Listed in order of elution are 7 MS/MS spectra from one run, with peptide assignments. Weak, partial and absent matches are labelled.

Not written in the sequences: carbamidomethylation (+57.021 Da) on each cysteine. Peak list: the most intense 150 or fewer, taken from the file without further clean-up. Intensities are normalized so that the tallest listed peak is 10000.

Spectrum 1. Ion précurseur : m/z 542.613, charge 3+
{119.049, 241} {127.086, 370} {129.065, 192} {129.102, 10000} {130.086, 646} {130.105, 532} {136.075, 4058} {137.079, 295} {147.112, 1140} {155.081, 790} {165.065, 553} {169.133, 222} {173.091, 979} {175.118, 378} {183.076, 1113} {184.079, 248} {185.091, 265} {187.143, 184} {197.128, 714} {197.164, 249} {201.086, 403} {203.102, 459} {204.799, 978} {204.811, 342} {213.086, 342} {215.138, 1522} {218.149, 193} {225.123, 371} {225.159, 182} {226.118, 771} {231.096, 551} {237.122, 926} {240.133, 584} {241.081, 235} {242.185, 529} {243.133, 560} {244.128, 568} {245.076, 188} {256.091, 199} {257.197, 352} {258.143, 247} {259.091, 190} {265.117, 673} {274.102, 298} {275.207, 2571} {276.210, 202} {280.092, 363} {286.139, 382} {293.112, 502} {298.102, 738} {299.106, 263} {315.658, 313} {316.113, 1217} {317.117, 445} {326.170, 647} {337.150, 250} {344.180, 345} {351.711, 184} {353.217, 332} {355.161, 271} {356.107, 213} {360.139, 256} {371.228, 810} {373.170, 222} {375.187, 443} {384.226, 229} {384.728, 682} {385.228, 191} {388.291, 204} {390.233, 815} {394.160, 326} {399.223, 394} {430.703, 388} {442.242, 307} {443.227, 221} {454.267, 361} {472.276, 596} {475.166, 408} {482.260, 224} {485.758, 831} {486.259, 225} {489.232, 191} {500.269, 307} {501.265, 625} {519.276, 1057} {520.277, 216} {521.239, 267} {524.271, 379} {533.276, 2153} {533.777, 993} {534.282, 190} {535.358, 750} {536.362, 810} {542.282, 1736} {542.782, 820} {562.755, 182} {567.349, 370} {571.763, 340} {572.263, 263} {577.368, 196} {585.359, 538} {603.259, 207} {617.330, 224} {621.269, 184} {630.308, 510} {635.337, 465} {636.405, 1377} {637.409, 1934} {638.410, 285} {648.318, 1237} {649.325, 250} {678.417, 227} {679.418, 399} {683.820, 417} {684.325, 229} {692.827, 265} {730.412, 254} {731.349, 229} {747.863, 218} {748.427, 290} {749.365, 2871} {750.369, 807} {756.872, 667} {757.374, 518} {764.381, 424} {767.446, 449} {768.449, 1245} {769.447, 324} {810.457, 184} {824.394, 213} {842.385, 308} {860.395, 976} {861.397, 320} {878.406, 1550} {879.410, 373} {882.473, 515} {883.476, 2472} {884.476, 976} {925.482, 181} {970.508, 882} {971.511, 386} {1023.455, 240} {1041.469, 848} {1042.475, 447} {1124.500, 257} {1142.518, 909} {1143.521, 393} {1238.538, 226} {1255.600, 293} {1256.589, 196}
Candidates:
1. IKELTYQ(deam)TEEDKK (firm)
Intensity explained: 49%
Protein: Myosin-6 (Myh6, Q02566)
Protein's organism: Mus musculus
Assignments:
129.102  y1-18
130.086  y1-17
130.105  y1-18+i
136.075  imm. Y
137.079  imm. Y+i
147.112  y1
225.159  b2-17
242.185  b2
257.197  y2-18
275.207  y2
276.210  y2+i
315.658  y5-18(2+)
326.170  int(ELT-18)
344.180  int(ELT)
353.217  b3-18
355.161  int(EDK-18)
360.139  int(Q(deam)TE)
371.228  b3
373.170  int(EDK)
375.187  y6(2+)
390.233  y3
394.160  int(TYQ(deam))
430.703  y7-18(2+)
472.276  int(KELT)
475.166  int(TEED)
501.265  y4-18
519.276  y4
520.277  y4+i
521.239  y8(2+)
562.755  y9-18(2+)
567.349  b5-18
571.763  y9(2+)
572.263  y9(2+)+i
585.359  b5
630.308  y5-18
648.318  y5
649.325  y5+i
683.820  y11-18(2+)
684.325  y11-18(2+)+i
692.827  y11(2+)
730.412  b6-18
731.349  y6-18
747.863  y12-18(2+)
748.427  b6
749.365  y6
750.369  y6+i
756.872  y12(2+)
757.374  y12(2+)+i
860.395  y7-18
861.397  y7-18+i
878.406  y7
879.410  y7+i
1023.455  y8-18
1041.469  y8
1042.475  y8+i
1124.500  y9-18
1142.518  y9
1143.521  y9+i
1255.600  y10

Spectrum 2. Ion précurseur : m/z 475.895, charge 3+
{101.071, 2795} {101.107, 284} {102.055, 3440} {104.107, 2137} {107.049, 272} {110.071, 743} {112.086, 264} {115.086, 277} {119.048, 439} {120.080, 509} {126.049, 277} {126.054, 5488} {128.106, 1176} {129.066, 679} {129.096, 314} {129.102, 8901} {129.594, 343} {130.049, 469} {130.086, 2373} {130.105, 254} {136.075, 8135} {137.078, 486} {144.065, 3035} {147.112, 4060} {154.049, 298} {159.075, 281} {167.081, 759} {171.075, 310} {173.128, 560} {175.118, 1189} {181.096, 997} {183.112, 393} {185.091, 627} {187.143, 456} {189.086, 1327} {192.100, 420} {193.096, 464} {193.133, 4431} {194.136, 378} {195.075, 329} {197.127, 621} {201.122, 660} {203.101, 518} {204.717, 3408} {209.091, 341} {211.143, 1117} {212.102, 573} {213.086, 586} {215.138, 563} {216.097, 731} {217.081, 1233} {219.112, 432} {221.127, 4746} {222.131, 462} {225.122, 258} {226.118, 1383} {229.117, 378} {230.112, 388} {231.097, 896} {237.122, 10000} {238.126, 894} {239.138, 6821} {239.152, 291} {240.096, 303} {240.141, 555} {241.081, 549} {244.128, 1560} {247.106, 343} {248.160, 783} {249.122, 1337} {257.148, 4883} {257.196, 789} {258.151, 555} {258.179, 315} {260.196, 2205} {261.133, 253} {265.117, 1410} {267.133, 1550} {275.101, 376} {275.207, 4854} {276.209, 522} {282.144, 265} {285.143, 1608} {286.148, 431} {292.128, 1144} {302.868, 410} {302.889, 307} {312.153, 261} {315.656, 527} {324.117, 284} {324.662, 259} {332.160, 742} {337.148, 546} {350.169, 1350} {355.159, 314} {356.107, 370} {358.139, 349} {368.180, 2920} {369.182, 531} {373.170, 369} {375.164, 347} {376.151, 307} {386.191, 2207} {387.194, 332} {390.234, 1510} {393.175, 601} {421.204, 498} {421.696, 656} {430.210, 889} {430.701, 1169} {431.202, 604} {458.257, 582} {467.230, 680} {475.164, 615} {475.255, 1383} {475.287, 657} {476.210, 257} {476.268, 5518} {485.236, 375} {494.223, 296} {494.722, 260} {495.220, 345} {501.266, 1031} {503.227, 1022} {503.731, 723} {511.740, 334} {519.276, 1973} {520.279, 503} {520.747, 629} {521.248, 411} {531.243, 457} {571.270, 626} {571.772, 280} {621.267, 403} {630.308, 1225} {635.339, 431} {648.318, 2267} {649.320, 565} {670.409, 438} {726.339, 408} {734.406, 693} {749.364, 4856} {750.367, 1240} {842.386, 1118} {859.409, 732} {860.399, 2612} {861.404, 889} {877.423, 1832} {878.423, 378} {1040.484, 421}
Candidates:
1. (ac)-ELTYQTEEDKK (fair)
Assignments:
101.071  imm. Q
101.107  imm. K
102.055  imm. E
129.102  y1-18
129.594  y2-17(2+)
130.086  y1-17
136.075  imm. Y
137.078  imm. Y+i
144.065  a1
147.112  y1
257.148  a2
257.196  y2-18
258.151  a2+i
258.179  y2-17
267.133  b2-18
275.207  y2
276.209  y2+i
285.143  b2
286.148  b2+i
315.656  y5-18(2+)
324.662  y5(2+)
355.159  int(EDK-18)
368.180  b3-18
369.182  b3-18+i
373.170  int(EDK)
375.164  int(TYQ-18)
386.191  b3
387.194  b3+i
390.234  y3
393.175  int(TYQ)
430.210  y7-18(2+)
430.701  y7-17(2+)
431.202  y7-17(2+)+i
475.164  int(TEED)
494.223  int(TYQT)
501.266  y4-18
511.740  y8-18(2+)
519.276  y4
520.279  y4+i
520.747  y8(2+)
521.248  y8(2+)+i
531.243  b4-18
571.270  y9(2+)
571.772  y9(2+)+i
630.308  y5-18
648.318  y5
649.320  y5+i
749.364  y6
750.367  y6+i
859.409  y7-18
860.399  y7-17
861.404  y7-17+i
877.423  y7
878.423  y7+i
1040.484  y8

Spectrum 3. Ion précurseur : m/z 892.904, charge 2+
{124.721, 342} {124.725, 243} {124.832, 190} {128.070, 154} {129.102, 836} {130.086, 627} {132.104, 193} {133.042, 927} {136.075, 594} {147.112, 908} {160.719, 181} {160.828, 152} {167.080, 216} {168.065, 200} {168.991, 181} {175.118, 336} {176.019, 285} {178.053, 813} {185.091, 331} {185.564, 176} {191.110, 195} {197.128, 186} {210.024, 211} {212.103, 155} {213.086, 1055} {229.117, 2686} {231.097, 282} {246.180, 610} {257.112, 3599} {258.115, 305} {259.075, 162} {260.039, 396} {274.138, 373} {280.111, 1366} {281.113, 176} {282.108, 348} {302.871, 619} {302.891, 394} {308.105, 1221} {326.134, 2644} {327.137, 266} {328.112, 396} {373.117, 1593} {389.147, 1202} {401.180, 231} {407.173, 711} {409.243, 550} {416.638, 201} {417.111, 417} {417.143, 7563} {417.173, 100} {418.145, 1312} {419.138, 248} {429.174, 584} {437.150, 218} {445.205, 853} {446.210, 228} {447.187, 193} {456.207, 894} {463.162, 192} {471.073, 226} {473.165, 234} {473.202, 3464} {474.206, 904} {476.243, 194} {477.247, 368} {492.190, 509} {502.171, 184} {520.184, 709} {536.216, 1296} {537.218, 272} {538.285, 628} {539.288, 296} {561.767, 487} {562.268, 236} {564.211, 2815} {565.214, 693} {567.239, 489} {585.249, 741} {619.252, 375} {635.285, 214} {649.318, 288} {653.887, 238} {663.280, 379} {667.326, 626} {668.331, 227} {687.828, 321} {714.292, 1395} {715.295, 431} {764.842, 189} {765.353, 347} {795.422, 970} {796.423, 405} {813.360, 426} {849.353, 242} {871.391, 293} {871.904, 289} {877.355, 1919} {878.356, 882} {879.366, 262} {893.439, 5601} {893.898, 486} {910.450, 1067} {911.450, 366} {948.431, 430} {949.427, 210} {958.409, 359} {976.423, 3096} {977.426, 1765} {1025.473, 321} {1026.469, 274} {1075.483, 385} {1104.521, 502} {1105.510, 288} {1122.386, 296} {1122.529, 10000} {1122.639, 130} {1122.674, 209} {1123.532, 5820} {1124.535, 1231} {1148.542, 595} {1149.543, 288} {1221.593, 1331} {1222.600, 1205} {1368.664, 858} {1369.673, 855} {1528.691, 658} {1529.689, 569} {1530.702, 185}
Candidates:
1. (+26)-TECFVPDDKEEYVK (good)
Intensity explained: 62%
Protein: Myosin-6 (Myh6, Q02566)
Protein's organism: Mus musculus
Assignments:
128.070  b1
129.102  y1-18
130.086  y1-17
133.042  imm. C(cam)
136.075  imm. Y
147.112  y1
185.091  int(PD-28)
197.128  int(VP)
213.086  int(PD)
229.117  a2
246.180  y2
257.112  b2
258.115  b2+i
280.111  int(CF-28)
281.113  int(CF-28)+i
308.105  int(CF)
328.112  int(PDD)
389.147  a3
407.173  int(CFV)
409.243  y3
417.143  b3
418.145  b3+i
419.138  int(ECF-18)
437.150  int(ECF)
456.207  int(PDDK)
536.216  a4
537.218  a4+i
538.285  y4
539.288  y4+i
561.767  y9(2+)
562.268  y9(2+)+i
564.211  b4
565.214  b4+i
585.249  int(PDDKE)
635.285  a5
649.318  y5-18
663.280  b5
667.326  y5
668.331  y5+i
714.292  int(PDDKEE)
715.295  int(PDDKEE)+i
764.842  y12(2+)
795.422  y6
796.423  y6+i
910.450  y7
911.450  y7+i
1025.473  y8
1026.469  y8+i
1104.521  y9-18
1122.529  y9
1123.532  y9+i
1124.535  y9+2i
1221.593  y10
1222.600  y10+i
1368.664  y11
1369.673  y11+i
1528.691  y12
1529.689  y12+i
1530.702  y12+2i

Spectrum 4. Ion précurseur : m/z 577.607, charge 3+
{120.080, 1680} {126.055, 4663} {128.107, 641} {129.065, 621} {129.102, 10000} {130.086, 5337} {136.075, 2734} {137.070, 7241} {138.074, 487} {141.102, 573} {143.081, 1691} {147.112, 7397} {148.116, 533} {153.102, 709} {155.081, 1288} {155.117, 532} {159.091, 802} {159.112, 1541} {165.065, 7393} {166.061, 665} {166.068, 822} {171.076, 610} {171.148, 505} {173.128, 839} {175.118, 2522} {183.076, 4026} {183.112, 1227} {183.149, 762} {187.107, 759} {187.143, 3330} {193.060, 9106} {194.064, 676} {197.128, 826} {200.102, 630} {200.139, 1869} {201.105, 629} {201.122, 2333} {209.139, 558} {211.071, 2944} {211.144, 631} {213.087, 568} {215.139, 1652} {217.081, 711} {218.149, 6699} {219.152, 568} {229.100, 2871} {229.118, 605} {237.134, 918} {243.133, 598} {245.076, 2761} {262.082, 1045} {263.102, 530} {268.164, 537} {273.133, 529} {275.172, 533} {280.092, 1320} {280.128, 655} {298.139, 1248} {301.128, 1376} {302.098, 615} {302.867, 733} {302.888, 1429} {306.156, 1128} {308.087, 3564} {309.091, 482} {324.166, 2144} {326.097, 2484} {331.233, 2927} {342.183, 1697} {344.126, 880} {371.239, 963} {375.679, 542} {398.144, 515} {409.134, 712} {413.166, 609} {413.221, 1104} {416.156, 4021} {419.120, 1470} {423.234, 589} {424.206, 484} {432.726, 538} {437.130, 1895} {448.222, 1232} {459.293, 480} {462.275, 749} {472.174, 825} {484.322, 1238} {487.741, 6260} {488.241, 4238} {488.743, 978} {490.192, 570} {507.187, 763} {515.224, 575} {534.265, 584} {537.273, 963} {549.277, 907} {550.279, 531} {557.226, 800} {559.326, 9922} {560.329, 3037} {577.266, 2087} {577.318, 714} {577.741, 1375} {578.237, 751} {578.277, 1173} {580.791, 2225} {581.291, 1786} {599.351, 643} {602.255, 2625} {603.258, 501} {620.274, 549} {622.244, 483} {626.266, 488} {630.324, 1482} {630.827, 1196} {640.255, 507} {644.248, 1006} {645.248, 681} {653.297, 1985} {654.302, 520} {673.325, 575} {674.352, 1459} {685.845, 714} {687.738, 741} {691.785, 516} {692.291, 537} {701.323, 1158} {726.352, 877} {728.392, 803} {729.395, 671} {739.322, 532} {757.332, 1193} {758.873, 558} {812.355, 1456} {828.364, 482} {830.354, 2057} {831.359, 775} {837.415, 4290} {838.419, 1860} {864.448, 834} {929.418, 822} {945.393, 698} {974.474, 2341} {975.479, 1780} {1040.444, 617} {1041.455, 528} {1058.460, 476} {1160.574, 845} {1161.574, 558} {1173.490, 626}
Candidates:
1. (ac)-QGDEVSVHYDPMIAK (good)
Intensity explained: 47%
Protein: Methylcrotonoyl-CoA carboxylase subunit alpha, mitochondrial (Mccc1, Q99MR8)
Protein's organism: Mus musculus
Assignments:
129.102  y1-18
130.086  y1-17
136.075  imm. Y
143.081  a1
147.112  y1
148.116  y1+i
171.076  b1
200.102  a2
200.139  y2-18
201.122  y2-17
211.071  b2-17
218.149  y2
219.152  y2+i
302.098  int(GDE)
306.156  int(SVH-18)
324.166  int(SVH)
326.097  b3-17
331.233  y3
342.183  int(PMI)
344.126  int(DPM)
413.221  int(PMIA)
416.156  int(HYD)
423.234  int(VSVH)
462.275  y4
487.741  y8(2+)
488.241  y8(2+)+i
488.743  y8(2+)+2i
507.187  int(YDPM)
515.224  int(VHYD)
537.273  y9(2+)
559.326  y5
560.329  y5+i
580.791  y10(2+)
581.291  y10(2+)+i
626.266  b11-18(2+)
630.324  y11(2+)
630.827  y11(2+)+i
640.255  b6-18
674.352  y6
685.845  y12-18(2+)
691.785  b12-18(2+)
692.291  b12-18(2+)+i
739.322  b7-18
757.332  b7
837.415  y7
838.419  y7+i
974.474  y8
975.479  y8+i
1160.574  y10
1161.574  y10+i

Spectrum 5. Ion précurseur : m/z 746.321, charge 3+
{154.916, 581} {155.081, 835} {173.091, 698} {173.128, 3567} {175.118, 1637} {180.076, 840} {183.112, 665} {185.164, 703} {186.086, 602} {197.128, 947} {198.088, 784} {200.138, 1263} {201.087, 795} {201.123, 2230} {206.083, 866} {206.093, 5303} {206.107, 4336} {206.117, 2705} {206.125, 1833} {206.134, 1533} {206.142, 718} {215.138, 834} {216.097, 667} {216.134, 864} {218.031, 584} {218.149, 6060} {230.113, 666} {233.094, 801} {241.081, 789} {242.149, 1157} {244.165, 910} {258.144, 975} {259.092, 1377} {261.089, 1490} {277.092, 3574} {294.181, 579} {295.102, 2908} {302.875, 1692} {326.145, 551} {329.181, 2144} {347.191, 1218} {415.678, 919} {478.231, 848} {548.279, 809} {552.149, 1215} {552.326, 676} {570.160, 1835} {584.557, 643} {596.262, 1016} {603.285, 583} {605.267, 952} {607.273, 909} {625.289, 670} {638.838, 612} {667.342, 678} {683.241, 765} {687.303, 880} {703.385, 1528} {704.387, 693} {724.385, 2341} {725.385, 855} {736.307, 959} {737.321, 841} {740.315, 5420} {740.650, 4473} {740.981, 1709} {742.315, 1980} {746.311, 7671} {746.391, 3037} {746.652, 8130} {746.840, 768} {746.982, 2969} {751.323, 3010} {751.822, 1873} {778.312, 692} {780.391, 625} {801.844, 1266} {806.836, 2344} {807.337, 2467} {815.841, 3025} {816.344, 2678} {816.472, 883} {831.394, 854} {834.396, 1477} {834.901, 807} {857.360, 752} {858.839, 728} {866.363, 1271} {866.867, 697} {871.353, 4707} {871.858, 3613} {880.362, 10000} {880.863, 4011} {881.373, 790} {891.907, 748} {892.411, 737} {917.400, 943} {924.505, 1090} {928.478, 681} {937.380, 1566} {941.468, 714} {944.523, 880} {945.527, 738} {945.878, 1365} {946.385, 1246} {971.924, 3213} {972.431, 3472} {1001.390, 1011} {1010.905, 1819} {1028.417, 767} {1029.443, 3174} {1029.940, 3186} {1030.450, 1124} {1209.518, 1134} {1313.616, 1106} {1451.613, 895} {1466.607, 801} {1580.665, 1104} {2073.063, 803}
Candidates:
1. (ac)-HDCDLLREQYEEEMEAK (good)
Intensity explained: 54%
Protein: Myosin-6 (Myh6, Q02566)
Protein's organism: Mus musculus
Assignments:
173.091  int(EA-28)
180.076  b1
200.138  y2-18
201.087  int(EA)
201.123  y2-17
218.149  y2
233.094  int(EM-28)
241.081  int(EE-18)
259.092  int(EE)
261.089  int(EM)
277.092  b2-18
295.102  b2
329.181  y3-18
347.191  y3
478.231  y4
552.149  b4-18
570.160  b4
596.262  b9-18(2+)
605.267  b9(2+)
607.273  y5
683.241  b5
740.315  p-18(3+)
740.650  p-18(3+)+i
740.981  p-18(3+)+2i
742.315  b11-18(2+)
751.323  b11(2+)
751.822  b11(2+)+i
778.312  b6-18
806.836  b12-18(2+)
807.337  b12-18(2+)+i
815.841  b12(2+)
816.344  b12(2+)+i
834.396  y13(2+)
834.901  y13(2+)+i
871.353  b13-18(2+)
871.858  b13-18(2+)+i
880.362  b13(2+)
880.863  b13(2+)+i
881.373  b13(2+)+2i
891.907  y14(2+)
892.411  y14(2+)+i
945.878  b14(2+)
946.385  b14(2+)+i
971.924  y15(2+)
972.431  y15(2+)+i
1001.390  b15-18(2+)
1028.417  y8
1029.443  y16(2+)
1029.940  y16(2+)+i
1030.450  y16(2+)+2i
1209.518  b9

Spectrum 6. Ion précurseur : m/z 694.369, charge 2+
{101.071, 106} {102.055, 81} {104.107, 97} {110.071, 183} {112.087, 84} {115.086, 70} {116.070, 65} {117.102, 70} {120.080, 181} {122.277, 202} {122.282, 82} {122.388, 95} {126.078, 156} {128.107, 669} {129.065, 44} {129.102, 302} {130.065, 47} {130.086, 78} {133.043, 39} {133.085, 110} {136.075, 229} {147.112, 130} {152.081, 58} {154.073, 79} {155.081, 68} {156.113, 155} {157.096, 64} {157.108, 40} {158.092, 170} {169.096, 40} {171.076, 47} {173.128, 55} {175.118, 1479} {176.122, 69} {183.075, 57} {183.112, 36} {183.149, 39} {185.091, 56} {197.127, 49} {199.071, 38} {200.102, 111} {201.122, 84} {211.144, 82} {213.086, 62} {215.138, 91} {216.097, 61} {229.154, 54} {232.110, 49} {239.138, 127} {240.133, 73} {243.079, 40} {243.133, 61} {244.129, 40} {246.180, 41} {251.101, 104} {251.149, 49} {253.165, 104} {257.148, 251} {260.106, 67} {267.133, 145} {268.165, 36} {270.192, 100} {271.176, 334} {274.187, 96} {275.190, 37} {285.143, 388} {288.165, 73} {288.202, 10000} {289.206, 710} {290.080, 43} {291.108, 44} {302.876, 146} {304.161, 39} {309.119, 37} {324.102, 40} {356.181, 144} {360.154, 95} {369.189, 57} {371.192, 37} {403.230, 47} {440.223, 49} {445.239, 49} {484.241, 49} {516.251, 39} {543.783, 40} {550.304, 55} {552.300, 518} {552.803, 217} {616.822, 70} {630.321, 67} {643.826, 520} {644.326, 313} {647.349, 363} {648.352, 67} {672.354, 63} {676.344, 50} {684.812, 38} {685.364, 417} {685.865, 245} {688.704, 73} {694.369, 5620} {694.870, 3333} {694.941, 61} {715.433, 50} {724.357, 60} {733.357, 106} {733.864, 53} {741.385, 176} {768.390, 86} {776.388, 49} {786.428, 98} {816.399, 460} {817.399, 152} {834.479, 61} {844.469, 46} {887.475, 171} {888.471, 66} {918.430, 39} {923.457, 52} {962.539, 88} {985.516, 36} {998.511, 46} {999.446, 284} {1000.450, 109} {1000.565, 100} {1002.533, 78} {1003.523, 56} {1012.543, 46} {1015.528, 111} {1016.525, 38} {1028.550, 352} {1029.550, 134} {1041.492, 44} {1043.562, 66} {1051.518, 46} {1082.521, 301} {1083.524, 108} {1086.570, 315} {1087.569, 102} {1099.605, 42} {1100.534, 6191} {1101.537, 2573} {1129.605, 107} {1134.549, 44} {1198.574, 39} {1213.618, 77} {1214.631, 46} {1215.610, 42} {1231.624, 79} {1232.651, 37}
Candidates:
1. (ac)-LEAQTRPFDIR (good)
Intensity explained: 80%
Protein: Myosin-6 (Myh6, Q02566)
Protein's organism: Mus musculus
Assignments:
101.071  imm. Q
102.055  imm. E
112.087  imm. R-17
120.080  imm. F
128.107  a1
157.108  y1-18
158.092  y1-17
175.118  y1
176.122  y1+i
200.102  int(AQ)
257.148  a2
267.133  b2-18
270.192  y2-18
271.176  y2-17
285.143  b2
288.202  y2
289.206  y2+i
356.181  b3
360.154  int(PFD)
403.230  y3
484.241  b4
543.783  y9-17(2+)
552.300  y9(2+)
552.803  y9(2+)+i
616.822  y10(2+)
630.321  y5-17
647.349  y5
648.352  y5+i
685.364  p-18(2+)
685.865  p-18(2+)+i
694.369  p(2+)
694.870  p(2+)+i
724.357  b6-17
741.385  b6
786.428  y6-17
887.475  y7-17
888.471  y7-17+i
985.516  b8
1015.528  y8-17
1016.525  y8-17+i
1082.521  b9-18
1083.524  b9-18+i
1086.570  y9-17
1087.569  y9-17+i
1100.534  b9
1101.537  b9+i
1213.618  b10
1214.631  b10+i
1215.610  y10-17

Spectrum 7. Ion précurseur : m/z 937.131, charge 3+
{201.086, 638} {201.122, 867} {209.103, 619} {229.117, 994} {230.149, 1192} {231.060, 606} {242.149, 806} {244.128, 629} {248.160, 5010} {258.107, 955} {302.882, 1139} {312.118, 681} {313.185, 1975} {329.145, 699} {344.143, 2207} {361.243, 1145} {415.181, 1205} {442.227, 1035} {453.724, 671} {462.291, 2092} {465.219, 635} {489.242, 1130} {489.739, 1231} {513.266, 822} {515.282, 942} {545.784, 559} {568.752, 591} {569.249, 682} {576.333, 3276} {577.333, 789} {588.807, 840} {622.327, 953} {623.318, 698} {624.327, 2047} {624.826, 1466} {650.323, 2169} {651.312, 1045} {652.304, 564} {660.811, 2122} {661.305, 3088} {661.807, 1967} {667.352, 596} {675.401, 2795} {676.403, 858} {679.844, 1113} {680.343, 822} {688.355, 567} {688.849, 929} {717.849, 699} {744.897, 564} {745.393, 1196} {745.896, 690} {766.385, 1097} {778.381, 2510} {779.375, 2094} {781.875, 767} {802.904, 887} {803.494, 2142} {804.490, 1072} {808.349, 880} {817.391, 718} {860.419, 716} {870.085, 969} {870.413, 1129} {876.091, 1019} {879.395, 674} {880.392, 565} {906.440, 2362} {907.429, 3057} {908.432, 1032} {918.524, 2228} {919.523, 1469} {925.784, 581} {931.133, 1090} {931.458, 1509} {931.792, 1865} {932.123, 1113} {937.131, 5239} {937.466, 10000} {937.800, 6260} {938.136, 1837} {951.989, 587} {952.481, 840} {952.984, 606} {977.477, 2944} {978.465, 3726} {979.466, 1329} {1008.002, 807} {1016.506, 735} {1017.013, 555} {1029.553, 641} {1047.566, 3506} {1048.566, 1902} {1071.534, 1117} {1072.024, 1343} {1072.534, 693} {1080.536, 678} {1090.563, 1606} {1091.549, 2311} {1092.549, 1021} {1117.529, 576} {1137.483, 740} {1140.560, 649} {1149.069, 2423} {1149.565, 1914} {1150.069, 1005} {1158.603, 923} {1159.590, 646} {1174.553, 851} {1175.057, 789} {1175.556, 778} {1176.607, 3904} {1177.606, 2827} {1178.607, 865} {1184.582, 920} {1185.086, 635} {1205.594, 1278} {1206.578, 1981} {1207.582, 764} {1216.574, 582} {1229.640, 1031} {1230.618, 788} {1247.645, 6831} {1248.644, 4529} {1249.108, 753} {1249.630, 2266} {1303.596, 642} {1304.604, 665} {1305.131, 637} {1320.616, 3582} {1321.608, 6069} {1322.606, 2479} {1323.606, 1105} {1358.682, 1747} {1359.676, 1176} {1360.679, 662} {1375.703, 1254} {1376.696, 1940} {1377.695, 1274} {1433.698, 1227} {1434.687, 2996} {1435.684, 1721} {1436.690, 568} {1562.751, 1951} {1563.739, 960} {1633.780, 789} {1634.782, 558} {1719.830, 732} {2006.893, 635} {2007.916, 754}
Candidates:
1. ALQEAHQQALDDLQ(deam)AEEDKVNTLTK (good)
Intensity explained: 70%
Assignments:
201.086  int(EA)
201.122  int(LD-28)
209.103  int(AH)
229.117  int(LD)
230.149  y2-18
231.060  int(DD)
242.149  int(LQ)
244.128  int(DK)
248.160  y2
258.107  int(QE)
313.185  b3
329.145  int(QEA)
344.143  int(LDD)
361.243  y3
415.181  int(ALDD)
442.227  b4
453.724  b8(2+)
462.291  y4
465.219  int(AHQQ)
489.242  b9(2+)
489.739  b9(2+)+i
513.266  b5
515.282  y9-18(2+)
545.784  b10(2+)
576.333  y5
577.333  y5+i
588.807  y10(2+)
622.327  a6
624.327  y11(2+)
624.826  y11(2+)+i
650.323  b6
652.304  b12-17(2+)
660.811  b12(2+)
675.401  y6
676.403  y6+i
679.844  y12-18(2+)
680.343  y12-18(2+)+i
688.849  y12(2+)
745.393  y13(2+)
745.896  y13(2+)+i
778.381  b7
781.875  b14(2+)
802.904  y14(2+)
803.494  y7
817.391  b15(2+)
860.419  y15(2+)
906.440  b8
918.524  y8
919.523  y8+i
931.133  p-18(3+)
937.131  p(3+)
937.466  p(3+)+i
937.800  p(3+)+2i
938.136  p(3+)+3i
952.481  y17(2+)
952.984  y17(2+)+i
977.477  b9
1016.506  y18(2+)
1017.013  y18(2+)+i
1029.553  y9-18
1047.566  y9
1048.566  y9+i
1071.534  y19-18(2+)
1080.536  y19(2+)
1090.563  b10
1117.529  b20(2+)
1140.560  y20-17(2+)
1149.069  y20(2+)
1149.565  y20(2+)+i
1150.069  y20(2+)+2i
1158.603  y10-18
1159.590  y10-17
1174.553  b21(2+)
1175.057  b21(2+)+i
1175.556  b21(2+)+2i
1176.607  y10
1177.606  y10+i
1178.607  y10+2i
1184.582  y21(2+)
1185.086  y21(2+)+i
1205.594  b11
1229.640  y11-18
1230.618  y11-17
1247.645  y11
1248.644  y11+i
1249.108  y22(2+)
1303.596  b12-17
1304.604  b12-17+i
1320.616  b12
1358.682  y12-18
1359.676  y12-18+i
1360.679  y12-18+2i
1376.696  y12
1377.695  y12+i
1433.698  b13
1562.751  b14
1633.780  b15
1634.782  b15+i
1719.830  y15
2006.893  b18

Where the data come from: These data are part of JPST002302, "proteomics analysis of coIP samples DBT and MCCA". The specimen is from Mus musculus. Conditions of this sample: genotype: wild type; treatment: anti-MCCA antibody pull-down. The protease used was trypsin. The mass spectrometer used was Q Exactive, with HCD as the fragmentation method.